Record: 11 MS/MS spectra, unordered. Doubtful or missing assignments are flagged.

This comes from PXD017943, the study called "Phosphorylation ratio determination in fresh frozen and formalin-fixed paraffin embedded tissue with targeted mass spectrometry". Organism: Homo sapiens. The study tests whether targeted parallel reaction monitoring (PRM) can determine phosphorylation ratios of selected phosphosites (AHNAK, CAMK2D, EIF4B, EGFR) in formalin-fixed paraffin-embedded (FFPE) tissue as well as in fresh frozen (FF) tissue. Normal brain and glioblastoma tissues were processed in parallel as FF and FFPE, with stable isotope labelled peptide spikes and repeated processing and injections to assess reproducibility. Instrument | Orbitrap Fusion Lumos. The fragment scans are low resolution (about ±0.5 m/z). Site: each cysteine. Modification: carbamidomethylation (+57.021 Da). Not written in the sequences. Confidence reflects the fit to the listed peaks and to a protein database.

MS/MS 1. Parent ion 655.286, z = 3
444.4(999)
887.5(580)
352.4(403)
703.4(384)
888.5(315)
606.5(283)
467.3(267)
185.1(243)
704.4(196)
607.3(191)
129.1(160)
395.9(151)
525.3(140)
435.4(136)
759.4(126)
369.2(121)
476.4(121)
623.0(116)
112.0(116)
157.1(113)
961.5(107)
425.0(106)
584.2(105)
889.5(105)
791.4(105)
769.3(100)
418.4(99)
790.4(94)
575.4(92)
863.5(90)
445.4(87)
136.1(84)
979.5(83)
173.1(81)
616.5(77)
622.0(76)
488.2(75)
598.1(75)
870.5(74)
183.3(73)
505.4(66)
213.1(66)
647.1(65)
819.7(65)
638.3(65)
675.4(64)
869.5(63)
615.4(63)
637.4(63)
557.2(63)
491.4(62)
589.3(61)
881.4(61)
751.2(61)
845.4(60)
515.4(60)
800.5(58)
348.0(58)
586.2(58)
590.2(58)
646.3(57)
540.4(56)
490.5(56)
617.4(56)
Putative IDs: {"TSSKES[+79.9663]S[+79.9663]PIPSPTSDRK": "fair, 70%", "TSS[+79.9663]KESS[+79.9663]PIPSPTSDRK": "speculative, 10%"}
Fragment annotation for the first candidate:
444.4(999) y8++
887.5(580) y8+
352.4(403) y6++
703.4(384) y6+
888.5(315) n/a
606.5(283) y5+
467.3(267) n/a
185.1(243) n/a
704.4(196) y6+ M+1
607.3(191) n/a
129.1(160) y1-H2O+
395.9(151) y7++
525.3(140) n/a
435.4(136) y8-H2O++
759.4(126) n/a
369.2(121) n/a
476.4(121) n/a
623.0(116) n/a
112.0(116) n/a
157.1(113) n/a
961.5(107) n/a
425.0(106) n/a
584.2(105) n/a
889.5(105) n/a
791.4(105) n/a
769.3(100) b7-H3PO4+
418.4(99) y3+
790.4(94) y7+
575.4(92) n/a
863.5(90) n/a
445.4(87) n/a
136.1(84) n/a
979.5(83) b9-H3PO4+
173.1(81) n/a
616.5(77) n/a
622.0(76) n/a
488.2(75) n/a
598.1(75) n/a
870.5(74) y8-NH3+
183.3(73) n/a
505.4(66) y4+
213.1(66) n/a
647.1(65) n/a
819.7(65) n/a
638.3(65) n/a
675.4(64) n/a
869.5(63) y8-H2O+
615.4(63) n/a
637.4(63) n/a
557.2(63) n/a
491.4(62) n/a
589.3(61) n/a
881.4(61) n/a
751.2(61) n/a
845.4(60) n/a
515.4(60) n/a
800.5(58) n/a
348.0(58) n/a
586.2(58) n/a
590.2(58) n/a
646.3(57) n/a
540.4(56) n/a
490.5(56) b9-H3PO4++
617.4(56) n/a

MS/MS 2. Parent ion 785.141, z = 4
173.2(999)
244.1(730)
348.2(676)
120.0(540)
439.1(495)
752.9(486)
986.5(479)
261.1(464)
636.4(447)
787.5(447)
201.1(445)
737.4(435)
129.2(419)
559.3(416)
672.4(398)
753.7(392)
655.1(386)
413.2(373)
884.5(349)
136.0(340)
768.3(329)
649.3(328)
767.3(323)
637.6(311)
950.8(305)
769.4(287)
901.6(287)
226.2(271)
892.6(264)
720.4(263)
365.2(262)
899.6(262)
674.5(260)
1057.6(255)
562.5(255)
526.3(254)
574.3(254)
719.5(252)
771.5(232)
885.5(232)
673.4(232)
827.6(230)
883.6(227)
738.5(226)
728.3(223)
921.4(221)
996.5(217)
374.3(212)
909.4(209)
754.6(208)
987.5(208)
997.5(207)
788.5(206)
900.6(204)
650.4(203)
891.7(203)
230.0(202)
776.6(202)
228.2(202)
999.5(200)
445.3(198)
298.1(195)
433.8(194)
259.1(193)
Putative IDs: unassigned

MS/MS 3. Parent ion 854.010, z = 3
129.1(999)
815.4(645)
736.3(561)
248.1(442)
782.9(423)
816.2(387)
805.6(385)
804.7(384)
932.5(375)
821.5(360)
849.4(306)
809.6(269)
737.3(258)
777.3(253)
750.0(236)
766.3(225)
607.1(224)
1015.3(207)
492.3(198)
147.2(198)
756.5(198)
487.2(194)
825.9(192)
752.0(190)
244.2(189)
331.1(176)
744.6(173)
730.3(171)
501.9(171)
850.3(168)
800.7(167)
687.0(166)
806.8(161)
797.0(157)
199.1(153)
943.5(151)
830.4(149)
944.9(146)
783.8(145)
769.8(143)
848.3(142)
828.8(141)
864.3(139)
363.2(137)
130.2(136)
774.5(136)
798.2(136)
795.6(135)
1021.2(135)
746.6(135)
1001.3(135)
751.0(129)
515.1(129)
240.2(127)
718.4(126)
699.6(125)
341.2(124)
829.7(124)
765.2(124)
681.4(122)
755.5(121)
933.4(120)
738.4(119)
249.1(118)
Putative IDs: {"KSDGVKESS[+79.9663]ES[+79.9663]TNTTIEDEDTK": "speculative, 15%", "KSDGVKESS[+79.9663]EST[+79.9663]NTTIEDEDTK": "speculative, 10%", "KSDGVKES[+79.9663]SES[+79.9663]TNTTIEDEDTK": "speculative, 10%", "KSDGVKES[+79.9663]SEST[+79.9663]NTTIEDEDTK": "speculative, 10%"}
Fragment annotation for the first candidate:
129.1(999) y1-H2O+
815.4(645) n/a
736.3(561) y6+
248.1(442) y2+
782.9(423) n/a
816.2(387) n/a
805.6(385) b14++ or b21+++
804.7(384) n/a
932.5(375) y8-H2O+
821.5(360) precursor-H3PO4+++
849.4(306) y7+
809.6(269) n/a
737.3(258) y6+ M+1
777.3(253) n/a
750.0(236) n/a
766.3(225) n/a
607.1(224) y5+
1015.3(207) n/a
492.3(198) y4+
147.2(198) y1+
756.5(198) n/a
487.2(194) b5+
825.9(192) n/a
752.0(190) n/a
244.2(189) b5++
331.1(176) b3+
744.6(173) n/a
730.3(171) n/a
501.9(171) n/a
850.3(168) y7+ M+1
800.7(167) n/a
687.0(166) n/a
806.8(161) n/a
797.0(157) n/a
199.1(153) b2-NH3+
943.5(151) n/a
830.4(149) n/a
944.9(146) n/a
783.8(145) n/a
769.8(143) n/a
848.3(142) n/a
828.8(141) n/a
864.3(139) n/a
363.2(137) y3+
130.2(136) n/a
774.5(136) n/a
798.2(136) n/a
795.6(135) n/a
1021.2(135) n/a
746.6(135) n/a
1001.3(135) n/a
751.0(129) n/a
515.1(129) n/a
240.2(127) n/a
718.4(126) n/a
699.6(125) n/a
341.2(124) n/a
829.7(124) n/a
765.2(124) n/a
681.4(122) n/a
755.5(121) b13++
933.4(120) n/a
738.4(119) n/a
249.1(118) n/a

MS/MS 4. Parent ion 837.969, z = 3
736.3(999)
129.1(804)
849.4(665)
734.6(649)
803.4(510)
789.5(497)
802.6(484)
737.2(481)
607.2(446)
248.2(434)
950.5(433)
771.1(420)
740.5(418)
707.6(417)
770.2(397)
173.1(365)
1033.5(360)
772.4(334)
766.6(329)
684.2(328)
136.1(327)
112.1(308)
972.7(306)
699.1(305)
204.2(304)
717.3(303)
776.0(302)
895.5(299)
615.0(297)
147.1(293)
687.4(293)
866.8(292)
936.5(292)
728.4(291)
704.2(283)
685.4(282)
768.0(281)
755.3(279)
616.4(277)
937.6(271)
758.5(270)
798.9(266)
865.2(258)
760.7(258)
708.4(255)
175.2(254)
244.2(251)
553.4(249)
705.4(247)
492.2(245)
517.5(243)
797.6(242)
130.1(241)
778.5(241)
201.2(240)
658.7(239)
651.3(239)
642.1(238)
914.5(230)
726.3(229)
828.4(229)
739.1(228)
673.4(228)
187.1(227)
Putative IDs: {"SDGVKES[+79.9663]SES[+79.9663]TNT[+79.9663]TIEDEDTK": "speculative, 15%", "S[+79.9663]DGVKESSES[+79.9663]TNT[+79.9663]TIEDEDTK": "speculative, 10%", "S[+79.9663]DGVKESSES[+79.9663]T[+79.9663]NTTIEDEDTK": "speculative, 10%", "SDGVKES[+79.9663]SES[+79.9663]T[+79.9663]NTTIEDEDTK": "speculative, 10%"}
Fragment annotation for the first candidate:
736.3(999) y6+
129.1(804) y1-H2O+
849.4(665) y7+
734.6(649) n/a
803.4(510) n/a
789.5(497) n/a
802.6(484) n/a
737.2(481) y6+ M+1
607.2(446) y5+
248.2(434) y2+
950.5(433) y8+
771.1(420) n/a
740.5(418) n/a
707.6(417) n/a
770.2(397) n/a
173.1(365) n/a
1033.5(360) y9-H3PO4+
772.4(334) b8-H3PO4+
766.6(329) n/a
684.2(328) n/a
136.1(327) n/a
112.1(308) n/a
972.7(306) n/a
699.1(305) n/a
204.2(304) n/a
717.3(303) n/a
776.0(302) n/a
895.5(299) n/a
615.0(297) n/a
147.1(293) y1+
687.4(293) n/a
866.8(292) n/a
936.5(292) n/a
728.4(291) n/a
704.2(283) n/a
685.4(282) n/a
768.0(281) n/a
755.3(279) a7+
616.4(277) b6+
937.6(271) n/a
758.5(270) n/a
798.9(266) n/a
865.2(258) y14++
760.7(258) n/a
708.4(255) n/a
175.2(254) a2+
244.2(251) b5++
553.4(249) n/a
705.4(247) n/a
492.2(245) y4+
517.5(243) y9-H3PO4++
797.6(242) n/a
130.1(241) n/a
778.5(241) n/a
201.2(240) n/a
658.7(239) n/a
651.3(239) n/a
642.1(238) n/a
914.5(230) n/a
726.3(229) n/a
828.4(229) n/a
739.1(228) n/a
673.4(228) n/a
187.1(227) n/a

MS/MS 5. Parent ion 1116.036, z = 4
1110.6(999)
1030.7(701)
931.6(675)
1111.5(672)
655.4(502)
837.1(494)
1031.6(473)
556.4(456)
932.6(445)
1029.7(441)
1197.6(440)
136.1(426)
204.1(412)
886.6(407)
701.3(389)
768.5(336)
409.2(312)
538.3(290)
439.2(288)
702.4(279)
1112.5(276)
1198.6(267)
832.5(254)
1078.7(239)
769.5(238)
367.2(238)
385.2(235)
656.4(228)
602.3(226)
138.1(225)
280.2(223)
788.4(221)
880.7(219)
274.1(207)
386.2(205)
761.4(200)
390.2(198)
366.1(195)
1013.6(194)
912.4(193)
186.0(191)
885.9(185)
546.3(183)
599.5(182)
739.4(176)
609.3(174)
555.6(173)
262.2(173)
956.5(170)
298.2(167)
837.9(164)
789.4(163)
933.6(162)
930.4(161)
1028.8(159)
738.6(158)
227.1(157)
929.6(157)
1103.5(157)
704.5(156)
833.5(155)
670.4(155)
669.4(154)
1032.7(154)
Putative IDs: none found

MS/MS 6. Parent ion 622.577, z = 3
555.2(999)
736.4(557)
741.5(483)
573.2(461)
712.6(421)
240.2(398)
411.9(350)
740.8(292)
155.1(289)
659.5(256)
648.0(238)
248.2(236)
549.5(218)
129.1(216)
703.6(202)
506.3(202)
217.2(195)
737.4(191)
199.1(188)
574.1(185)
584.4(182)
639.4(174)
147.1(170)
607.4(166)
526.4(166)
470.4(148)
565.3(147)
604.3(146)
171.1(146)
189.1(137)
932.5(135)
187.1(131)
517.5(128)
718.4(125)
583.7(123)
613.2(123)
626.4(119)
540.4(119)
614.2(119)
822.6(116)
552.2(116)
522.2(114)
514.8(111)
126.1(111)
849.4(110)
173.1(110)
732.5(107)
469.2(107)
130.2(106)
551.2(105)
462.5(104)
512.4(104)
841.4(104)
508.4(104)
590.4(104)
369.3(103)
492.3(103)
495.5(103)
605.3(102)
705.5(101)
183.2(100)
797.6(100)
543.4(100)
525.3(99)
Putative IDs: no confident match

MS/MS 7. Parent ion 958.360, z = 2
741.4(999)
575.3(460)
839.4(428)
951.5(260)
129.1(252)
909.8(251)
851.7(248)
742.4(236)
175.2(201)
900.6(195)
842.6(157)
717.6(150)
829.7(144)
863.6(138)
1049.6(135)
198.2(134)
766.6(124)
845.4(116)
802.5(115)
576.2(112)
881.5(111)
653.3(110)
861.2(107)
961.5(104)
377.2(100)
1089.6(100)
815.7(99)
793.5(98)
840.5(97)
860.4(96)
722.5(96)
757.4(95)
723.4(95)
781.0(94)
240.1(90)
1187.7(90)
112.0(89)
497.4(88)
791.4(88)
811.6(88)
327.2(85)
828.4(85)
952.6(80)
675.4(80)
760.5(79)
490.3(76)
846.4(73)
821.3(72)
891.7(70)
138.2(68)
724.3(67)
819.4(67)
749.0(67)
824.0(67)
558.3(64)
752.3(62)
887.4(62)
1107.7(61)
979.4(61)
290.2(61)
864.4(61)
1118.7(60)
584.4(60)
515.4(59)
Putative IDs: {"TSS[+79.9663]KESS[+79.9663]PIPS[+79.9663]PTSDR": "speculative, 30%", "T[+79.9663]SSKESS[+79.9663]PIPS[+79.9663]PTSDR": "speculative, 20%", "TSSKES[+79.9663]S[+79.9663]PIPS[+79.9663]PTSDR": "speculative, 20%", "TS[+79.9663]SKESS[+79.9663]PIPS[+79.9663]PTSDR": "speculative, 10%"}
Fragment annotation for the first candidate:
741.4(999) y7-H3PO4+
575.3(460) y5+
839.4(428) y7+
951.5(260) y9-H3PO4+
129.1(252) n/a
909.8(251) precursor-H3PO4++
851.7(248) n/a
742.4(236) n/a
175.2(201) y1+
900.6(195) n/a
842.6(157) n/a
717.6(150) n/a
829.7(144) n/a
863.6(138) n/a
1049.6(135) y9+
198.2(134) n/a
766.6(124) n/a
845.4(116) n/a
802.5(115) n/a
576.2(112) y5+ M+1
881.5(111) n/a
653.3(110) n/a
861.2(107) n/a
961.5(104) n/a
377.2(100) y3+
1089.6(100) n/a
815.7(99) n/a
793.5(98) n/a
840.5(97) y7+ M+1
860.4(96) n/a
722.5(96) n/a
757.4(95) n/a
723.4(95) n/a
781.0(94) y13++
240.1(90) n/a
1187.7(90) n/a
112.0(89) n/a
497.4(88) n/a
791.4(88) n/a
811.6(88) n/a
327.2(85) n/a
828.4(85) n/a
952.6(80) n/a
675.4(80) n/a
760.5(79) n/a
490.3(76) b9-H3PO4++
846.4(73) n/a
821.3(72) n/a
891.7(70) n/a
138.2(68) n/a
724.3(67) n/a
819.4(67) n/a
749.0(67) n/a
824.0(67) n/a
558.3(64) y5-NH3+
752.3(62) n/a
887.4(62) n/a
1107.7(61) n/a
979.4(61) b9-H3PO4+
290.2(61) y2+
864.4(61) n/a
1118.7(60) y10-H3PO4+
584.4(60) n/a
515.4(59) b5-H3PO4+

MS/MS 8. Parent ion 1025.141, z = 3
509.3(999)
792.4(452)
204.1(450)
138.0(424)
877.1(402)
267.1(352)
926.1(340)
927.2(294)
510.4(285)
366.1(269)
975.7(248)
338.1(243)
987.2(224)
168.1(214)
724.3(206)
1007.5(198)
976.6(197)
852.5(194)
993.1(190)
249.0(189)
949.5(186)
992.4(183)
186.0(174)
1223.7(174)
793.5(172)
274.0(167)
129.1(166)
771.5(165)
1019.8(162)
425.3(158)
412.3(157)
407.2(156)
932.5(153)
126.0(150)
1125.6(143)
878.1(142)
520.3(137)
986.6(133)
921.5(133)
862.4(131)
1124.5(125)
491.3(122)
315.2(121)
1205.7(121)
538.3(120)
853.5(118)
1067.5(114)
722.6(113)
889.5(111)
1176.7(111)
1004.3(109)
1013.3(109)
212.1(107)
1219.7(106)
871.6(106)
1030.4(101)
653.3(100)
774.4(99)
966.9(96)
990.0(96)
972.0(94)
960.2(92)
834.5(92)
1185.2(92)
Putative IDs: {"EHASIDAQSGAGVPNPS[+79.9663]TSAS[+79.9663]PKKSPPPAK": "speculative, 25%", "EHASIDAQSGAGVPNPSTSAS[+79.9663]PKKS[+79.9663]PPPAK": "speculative, 15%", "EHASIDAQSGAGVPNPST[+79.9663]SAS[+79.9663]PKKSPPPAK": "speculative, 15%", "EHASIDAQSGAGVPNPS[+79.9663]TSASPKKS[+79.9663]PPPAK": "speculative, 10%"}
Fragment annotation for the first candidate:
509.3(999) y5+
792.4(452) n/a
204.1(450) n/a
138.0(424) n/a
877.1(402) y17-H3PO4++ or y16++
267.1(352) b2+
926.1(340) y17++
927.2(294) n/a
510.4(285) y5+ M+1
366.1(269) n/a
975.7(248) y18++
338.1(243) b3+
987.2(224) n/a
168.1(214) n/a
724.3(206) y7+ or b7+
1007.5(198) n/a
976.6(197) n/a
852.5(194) y8+ or b8+
993.1(190) n/a
249.0(189) b2-H2O+
949.5(186) y9+
992.4(183) n/a
186.0(174) n/a
1223.7(174) b13+
793.5(172) n/a
274.0(167) n/a
129.1(166) y1-H2O+
771.5(165) n/a
1019.8(162) n/a
425.3(158) b4+
412.3(157) y4+
407.2(156) b4-H2O+
932.5(153) y9-NH3+
126.0(150) n/a
1125.6(143) n/a
878.1(142) n/a
520.3(137) b5-H2O+
986.6(133) n/a
921.5(133) n/a
862.4(131) n/a
1124.5(125) b12+
491.3(122) y5-H2O+
315.2(121) y3+
1205.7(121) n/a
538.3(120) b5+
853.5(118) n/a
1067.5(114) b11+
722.6(113) n/a
889.5(111) n/a
1176.7(111) y12-H3PO4+
1004.3(109) y19++
1013.3(109) n/a
212.1(107) n/a
1219.7(106) y25-H3PO4++
871.6(106) n/a
1030.4(101) n/a
653.3(100) b6+
774.4(99) n/a
966.9(96) n/a
990.0(96) n/a
972.0(94) n/a
960.2(92) n/a
834.5(92) y8-H2O+ or b8-H2O+
1185.2(92) n/a

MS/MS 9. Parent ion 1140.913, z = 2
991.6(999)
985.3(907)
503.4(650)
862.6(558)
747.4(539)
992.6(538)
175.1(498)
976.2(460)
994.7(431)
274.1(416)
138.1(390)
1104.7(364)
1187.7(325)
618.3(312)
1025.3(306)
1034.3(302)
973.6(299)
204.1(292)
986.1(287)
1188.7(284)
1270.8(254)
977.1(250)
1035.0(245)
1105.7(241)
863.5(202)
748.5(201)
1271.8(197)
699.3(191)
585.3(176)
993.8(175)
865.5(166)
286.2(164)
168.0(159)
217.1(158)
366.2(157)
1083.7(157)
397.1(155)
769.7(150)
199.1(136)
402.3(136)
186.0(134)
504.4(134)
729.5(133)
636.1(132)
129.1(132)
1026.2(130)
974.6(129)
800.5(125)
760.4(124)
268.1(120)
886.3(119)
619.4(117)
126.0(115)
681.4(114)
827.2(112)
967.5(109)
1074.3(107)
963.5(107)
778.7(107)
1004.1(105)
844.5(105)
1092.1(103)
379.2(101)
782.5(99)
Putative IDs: {"ESS[+79.9663]ES[+79.9663]T[+79.9663]NTTIEDEDTKVR": "speculative, 30%", "ESS[+79.9663]EST[+79.9663]NTT[+79.9663]IEDEDTKVR": "speculative, 15%", "ESS[+79.9663]ES[+79.9663]TNTT[+79.9663]IEDEDTKVR": "speculative, 15%", "ESS[+79.9663]ES[+79.9663]TNT[+79.9663]TIEDEDTKVR": "speculative, 5%"}
Fragment annotation for the first candidate:
991.6(999) y8+
985.3(907) n/a
503.4(650) y4+
862.6(558) y7+
747.4(539) y6+
992.6(538) y8+ M+1
175.1(498) y1+
976.2(460) n/a
994.7(431) n/a
274.1(416) y2+
138.1(390) n/a
1104.7(364) y9+
1187.7(325) n/a
618.3(312) y5+
1025.3(306) n/a
1034.3(302) n/a
973.6(299) y8-H2O+
204.1(292) n/a
986.1(287) n/a
1188.7(284) n/a
1270.8(254) n/a
977.1(250) n/a
1035.0(245) n/a
1105.7(241) y9+ M+1
863.5(202) y7+ M+1
748.5(201) y6+ M+1
1271.8(197) n/a
699.3(191) n/a
585.3(176) n/a
993.8(175) n/a
865.5(166) n/a
286.2(164) b3-H3PO4+
168.0(159) n/a
217.1(158) b2+
366.2(157) b3-H2O+
1083.7(157) n/a
397.1(155) n/a
769.7(150) n/a
199.1(136) b2-H2O+
402.3(136) y3+
186.0(134) n/a
504.4(134) y4+ M+1
729.5(133) y6-H2O+
636.1(132) n/a
129.1(132) n/a
1026.2(130) n/a
974.6(129) y8-H2O+ M+1
800.5(125) n/a
760.4(124) n/a
268.1(120) n/a
886.3(119) n/a
619.4(117) y5+ M+1
126.0(115) n/a
681.4(114) n/a
827.2(112) n/a
967.5(109) n/a
1074.3(107) n/a
963.5(107) n/a
778.7(107) n/a
1004.1(105) n/a
844.5(105) y7-H2O+
1092.1(103) precursor-H3PO4++
379.2(101) n/a
782.5(99) n/a

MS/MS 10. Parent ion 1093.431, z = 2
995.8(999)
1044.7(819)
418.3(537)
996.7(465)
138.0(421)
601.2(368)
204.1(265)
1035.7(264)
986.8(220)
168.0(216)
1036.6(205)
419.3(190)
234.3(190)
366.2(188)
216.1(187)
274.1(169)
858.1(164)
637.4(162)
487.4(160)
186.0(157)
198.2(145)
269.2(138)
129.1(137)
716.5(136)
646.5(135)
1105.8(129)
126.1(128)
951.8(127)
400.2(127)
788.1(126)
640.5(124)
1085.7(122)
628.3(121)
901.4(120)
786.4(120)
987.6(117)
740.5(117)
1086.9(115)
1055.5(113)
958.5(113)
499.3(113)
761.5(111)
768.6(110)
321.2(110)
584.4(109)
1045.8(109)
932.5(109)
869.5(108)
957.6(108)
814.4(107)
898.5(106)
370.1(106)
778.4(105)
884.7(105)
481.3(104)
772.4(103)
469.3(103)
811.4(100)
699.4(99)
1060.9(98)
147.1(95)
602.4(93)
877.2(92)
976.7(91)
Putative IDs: {"AGSAETESATKAS[+79.9663]TDNS[+79.9663]PSSK": "fair, 65%", "AGSAETESATKAST[+79.9663]DNS[+79.9663]PSSK": "speculative, 25%"}
Protein's organism: Homo sapiens
Fragment annotation for the first candidate:
995.8(999) n/a
1044.7(819) precursor-H3PO4++
418.3(537) y4+
996.7(465) n/a
138.0(421) n/a
601.2(368) y6-H3PO4+
204.1(265) n/a
1035.7(264) n/a
986.8(220) n/a
168.0(216) n/a
1036.6(205) n/a
419.3(190) y4+ M+1
234.3(190) y2+
366.2(188) n/a
216.1(187) b3+
274.1(169) n/a
858.1(164) n/a
637.4(162) n/a
487.4(160) y5-H3PO4+
186.0(157) n/a
198.2(145) b3-H2O+
269.2(138) b4-H2O+
129.1(137) b2+
716.5(136) n/a
646.5(135) n/a
1105.8(129) n/a
126.1(128) n/a
951.8(127) n/a
400.2(127) y4-H2O+
788.1(126) n/a
640.5(124) n/a
1085.7(122) n/a
628.3(121) b7-H2O+
901.4(120) n/a
786.4(120) b9-H2O+ or y15-H3PO4++
987.6(117) n/a
740.5(117) n/a
1086.9(115) n/a
1055.5(113) y10-H3PO4+
958.5(113) n/a
499.3(113) b6-H2O+
761.5(111) n/a
768.6(110) n/a
321.2(110) y3+
584.4(109) n/a
1045.8(109) n/a
932.5(109) n/a
869.5(108) n/a
957.6(108) n/a
814.4(107) y7+
898.5(106) n/a
370.1(106) n/a
778.4(105) n/a
884.7(105) n/a
481.3(104) n/a
772.4(103) n/a
469.3(103) n/a
811.4(100) n/a
699.4(99) y6+
1060.9(98) n/a
147.1(95) y1+
602.4(93) y6-H3PO4+ M+1
877.2(92) n/a
976.7(91) n/a

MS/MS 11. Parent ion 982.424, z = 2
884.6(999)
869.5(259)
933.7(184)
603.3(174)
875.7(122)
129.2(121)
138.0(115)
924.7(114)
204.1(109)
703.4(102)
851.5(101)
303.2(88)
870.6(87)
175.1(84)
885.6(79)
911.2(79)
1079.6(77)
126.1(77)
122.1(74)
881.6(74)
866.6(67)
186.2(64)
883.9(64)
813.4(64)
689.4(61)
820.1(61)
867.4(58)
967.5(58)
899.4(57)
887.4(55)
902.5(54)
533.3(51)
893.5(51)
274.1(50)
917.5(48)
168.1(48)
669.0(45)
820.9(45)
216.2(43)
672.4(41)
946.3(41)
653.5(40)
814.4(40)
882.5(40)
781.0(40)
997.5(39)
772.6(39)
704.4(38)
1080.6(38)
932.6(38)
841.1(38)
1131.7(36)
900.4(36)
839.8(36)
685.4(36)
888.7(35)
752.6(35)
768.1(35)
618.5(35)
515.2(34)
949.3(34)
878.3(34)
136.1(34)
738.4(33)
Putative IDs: {"TSSKESS[+79.9663]PIPS[+79.9663]PTSDRK": "fair, 70%", "TSSKES[+79.9663]SPIPS[+79.9663]PTSDRK": "speculative, 15%"}
Protein's organism: Homo sapiens
Fragment annotation for the first candidate:
884.6(999) b8+
869.5(259) y8-H3PO4+
933.7(184) precursor-H3PO4++
603.3(174) b6-NH3+
875.7(122) n/a
129.2(121) y1-H2O+
138.0(115) n/a
924.7(114) n/a
204.1(109) n/a
703.4(102) y6+
851.5(101) n/a
303.2(88) y2+
870.6(87) n/a
175.1(84) n/a
885.6(79) b8+ M+1
911.2(79) n/a
1079.6(77) y10-H3PO4+
126.1(77) n/a
122.1(74) n/a
881.6(74) n/a
866.6(67) n/a
186.2(64) n/a
883.9(64) n/a
813.4(64) n/a
689.4(61) b7-H3PO4+
820.1(61) n/a
867.4(58) n/a
967.5(58) y8+
899.4(57) b9-H3PO4+
887.4(55) n/a
902.5(54) n/a
533.3(51) b5+
893.5(51) n/a
274.1(50) n/a
917.5(48) n/a
168.1(48) n/a
669.0(45) n/a
820.9(45) n/a
216.2(43) n/a
672.4(41) n/a
946.3(41) n/a
653.5(40) n/a
814.4(40) n/a
882.5(40) n/a
781.0(40) n/a
997.5(39) b9+
772.6(39) n/a
704.4(38) y6+ M+1
1080.6(38) n/a
932.6(38) n/a
841.1(38) n/a
1131.7(36) n/a
900.4(36) b9-H3PO4+ M+1
839.8(36) n/a
685.4(36) y6-H2O+
888.7(35) n/a
752.6(35) n/a
768.1(35) n/a
618.5(35) n/a
515.2(34) b5-H2O+
949.3(34) n/a
878.3(34) n/a
136.1(34) n/a
738.4(33) n/a